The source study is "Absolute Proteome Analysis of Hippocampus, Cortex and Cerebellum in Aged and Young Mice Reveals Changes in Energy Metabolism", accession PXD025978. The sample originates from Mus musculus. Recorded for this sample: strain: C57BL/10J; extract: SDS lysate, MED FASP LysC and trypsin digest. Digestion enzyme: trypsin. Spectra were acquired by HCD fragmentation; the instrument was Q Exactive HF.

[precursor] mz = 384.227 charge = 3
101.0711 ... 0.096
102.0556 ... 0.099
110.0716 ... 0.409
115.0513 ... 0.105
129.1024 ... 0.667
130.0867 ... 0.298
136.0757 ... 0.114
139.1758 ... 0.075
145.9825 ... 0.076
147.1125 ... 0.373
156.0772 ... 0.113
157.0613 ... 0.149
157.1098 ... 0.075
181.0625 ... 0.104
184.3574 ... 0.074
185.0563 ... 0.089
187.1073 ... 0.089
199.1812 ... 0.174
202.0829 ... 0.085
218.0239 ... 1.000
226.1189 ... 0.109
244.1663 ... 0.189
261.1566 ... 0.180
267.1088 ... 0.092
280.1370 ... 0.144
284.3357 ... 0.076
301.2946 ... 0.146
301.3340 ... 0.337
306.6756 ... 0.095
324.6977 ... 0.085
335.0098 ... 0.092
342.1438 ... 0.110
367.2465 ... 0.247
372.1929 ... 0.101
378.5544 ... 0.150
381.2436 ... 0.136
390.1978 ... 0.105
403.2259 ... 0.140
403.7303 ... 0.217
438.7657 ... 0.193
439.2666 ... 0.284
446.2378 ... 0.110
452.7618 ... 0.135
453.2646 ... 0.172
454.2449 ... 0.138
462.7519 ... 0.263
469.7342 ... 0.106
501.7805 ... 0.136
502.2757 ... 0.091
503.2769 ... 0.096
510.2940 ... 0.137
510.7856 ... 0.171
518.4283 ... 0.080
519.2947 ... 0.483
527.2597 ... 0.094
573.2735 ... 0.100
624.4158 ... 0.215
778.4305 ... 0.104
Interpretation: LIRLQHENK, 99%
Modified residues: none
Molecular formula: C50H87N17O14
Calculated mass: 1149.6618 Da
Intensity explained: 42%
Source protein: Protein Hook homolog 3 (Hook3, Q8BUK6)
Location: 467-475
Organism: Mus musculus
Stretches of unproven order: R3-Q5
Annotation:
- 101.07: Imm-Q
- 102.06: Imm-E
- 110.07: Imm-H
- 129.10: y1-H2O
- 130.09: y1-NH3
- 147.11: y1
- 199.18: a2
- 261.16: y2
- 372.19: y3-H2O
- 378.55: precursor-NH3 3+
- 381.24: b6 2+
- 390.20: y3
- 454.24: y7-NH3 2+
- 462.75: y7 2+
- 510.29: y8-H2O 2+
- 510.79: y8-NH3 2+
- 519.29: y8 2+
- 527.26: y4
- 624.42: b5